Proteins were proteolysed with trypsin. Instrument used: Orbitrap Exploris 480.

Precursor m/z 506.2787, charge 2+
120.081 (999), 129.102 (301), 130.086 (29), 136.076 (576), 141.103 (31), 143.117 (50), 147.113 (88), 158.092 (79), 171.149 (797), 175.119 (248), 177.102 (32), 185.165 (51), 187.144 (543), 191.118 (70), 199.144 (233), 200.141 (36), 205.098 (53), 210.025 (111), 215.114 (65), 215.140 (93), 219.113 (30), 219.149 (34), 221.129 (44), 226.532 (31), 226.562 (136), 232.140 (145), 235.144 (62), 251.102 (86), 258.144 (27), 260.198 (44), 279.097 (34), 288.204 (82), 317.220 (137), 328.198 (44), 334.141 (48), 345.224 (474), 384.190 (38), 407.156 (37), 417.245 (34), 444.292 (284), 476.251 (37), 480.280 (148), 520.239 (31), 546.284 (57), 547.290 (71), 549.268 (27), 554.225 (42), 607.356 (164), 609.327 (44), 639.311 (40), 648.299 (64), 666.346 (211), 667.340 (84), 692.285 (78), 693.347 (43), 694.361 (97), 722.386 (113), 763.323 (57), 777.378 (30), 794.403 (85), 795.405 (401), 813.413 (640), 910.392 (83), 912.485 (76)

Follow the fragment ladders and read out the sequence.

For precursor m/z 506.2787 and charge 2+: neutral mass 1010.543 Da.

From a start of water plus a proton (19.018), the y ions read from the C-terminal end:
y1 147.113: +128.095 = K
y2 260.198: +113.085 = L/I
y3 317.220: +57.022 = G
y4 480.280: +163.060 = Y
y5 609.327: +129.047 = E
y6 666.346: +57.019 = G
y7 813.413: +147.067 = F
y8 912.485: +99.072 = V
Last y -> MH+ (whole peptide): 99.07 = V

The spectrum matches VVFGEYGLK, whose calculated mass is 1010.544 Da. The ladders do not distinguish L from I.

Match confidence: 99%
Peaks accounted for: imm(F) (120.081), a2 (171.149), y7 (813.413), imm(Y) (136.076), y7-H2O (795.405), y1-H2O (129.102), b2 (199.144), y6 (666.346), y4 (480.280), y3 (317.220), y1 (147.113), y8 (912.485), FG internal (205.098), FGE internal (334.141), y2 (260.198), b3-H2O (328.198), y5 (609.327), GEYG internal (407.156), FG-CO internal (177.102), y1-NH3 (130.086)